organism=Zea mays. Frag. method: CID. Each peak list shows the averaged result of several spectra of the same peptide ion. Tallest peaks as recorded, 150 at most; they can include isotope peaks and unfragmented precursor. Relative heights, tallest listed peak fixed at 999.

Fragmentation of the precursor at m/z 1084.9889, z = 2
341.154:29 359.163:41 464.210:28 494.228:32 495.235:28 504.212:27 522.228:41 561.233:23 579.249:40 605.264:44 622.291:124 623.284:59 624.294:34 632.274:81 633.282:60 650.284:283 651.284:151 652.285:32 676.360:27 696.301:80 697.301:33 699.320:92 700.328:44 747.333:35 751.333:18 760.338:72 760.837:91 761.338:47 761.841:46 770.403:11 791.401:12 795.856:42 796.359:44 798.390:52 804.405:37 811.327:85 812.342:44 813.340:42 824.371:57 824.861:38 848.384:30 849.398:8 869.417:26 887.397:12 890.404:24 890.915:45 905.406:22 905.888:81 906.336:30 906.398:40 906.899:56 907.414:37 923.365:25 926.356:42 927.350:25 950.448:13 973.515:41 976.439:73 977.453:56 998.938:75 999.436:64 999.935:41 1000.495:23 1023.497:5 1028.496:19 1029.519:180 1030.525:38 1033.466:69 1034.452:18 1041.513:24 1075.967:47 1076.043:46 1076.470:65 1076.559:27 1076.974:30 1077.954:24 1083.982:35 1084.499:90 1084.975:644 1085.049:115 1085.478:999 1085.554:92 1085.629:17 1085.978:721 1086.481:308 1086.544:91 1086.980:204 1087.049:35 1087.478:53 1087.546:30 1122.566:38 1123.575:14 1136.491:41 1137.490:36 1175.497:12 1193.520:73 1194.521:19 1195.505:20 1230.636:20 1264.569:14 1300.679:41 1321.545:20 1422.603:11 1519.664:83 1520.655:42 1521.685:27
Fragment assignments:
m/z 696.30: y7
m/z 811.33: y8 +N[+0.9840]
m/z 926.36: y9 +D
m/z 1136.49: y11 +PL
m/z 1193.52: y12 +G
m/z 1264.57: y13 +A
m/z 1321.55: y14 +G
m/z 1422.60: y15 +T
m/z 1519.66: y16 +P
m/z 760.34: y16^2+
m/z 795.86: y17^2+ +A
m/z 824.37: y18^2+ +G
m/z 905.89: y19^2+ +Y
m/z 998.94: y20^2+ +W
m/z 359.16: b3 +ATW
m/z 522.23: b4 +Y
m/z 579.25: b5 +G
m/z 650.28: b6 +A
m/z 747.33: b7 +P
m/z 848.38: b8 +T
m/z 905.41: b9 +G
m/z 976.44: b10 +A
m/z 1033.47: b11 +G
m/z 1175.50: y12-18
m/z 751.33: y16-18^2+
m/z 341.15: b3-18
m/z 504.21: b4-18
m/z 561.23: b5-18
m/z 632.27: b6-18
m/z 887.40: b9-18
m/z 494.23: a4
m/z 622.29: a6
m/z 1075.97: parent-18^2+
m/z 1084.98: parent^2+
m/z 623.28: a6 M+1
m/z 624.29: a6 M+2
m/z 633.28: b6-18 M+1
m/z 651.28: b6 M+1
m/z 652.29: b6 M+2
m/z 697.30: y7 M+1
m/z 760.84: y16^2+ M+1
m/z 761.34: y16^2+ M+2
m/z 761.84: y16^2+ M+3
m/z 796.36: y17^2+ M+1
m/z 812.34: y8 M+1
m/z 813.34: y8 M+2
m/z 824.86: y18^2+ M+1
m/z 849.40: b8 M+1
m/z 906.40: y19^2+ M+1
m/z 906.90: y19^2+ M+2
m/z 907.41: y19^2+ M+3
m/z 927.35: y9 M+1
m/z 977.45: b10 M+1
m/z 999.44: y20^2+ M+1
m/z 999.94: y20^2+ M+2
m/z 1034.45: b11 M+1
m/z 1076.47: parent-18^2+ M+1
m/z 1076.97: parent-18^2+ M+2
m/z 1085.48: parent^2+ M+1
m/z 1085.98: parent^2+ M+2
m/z 1086.48: parent^2+ M+3
m/z 1137.49: y11 M+1
m/z 1194.52: y12 M+1
m/z 1195.51: y12 M+2
m/z 1520.66: y16 M+1
What it could be:
1. ATWYGAPTGAGPLDN[+0.9840]GGAC[+57.0215]GFK: 0.99
Chemical formula: C96H137N25O31S
Calculated monoisotopic mass: 2167.9633 Da
Intensity explained: 76%
Backbone bonds with an ion: 13 of 21
Residues whose order the peaks leave open: A1-T2, P12-L13, G16-K22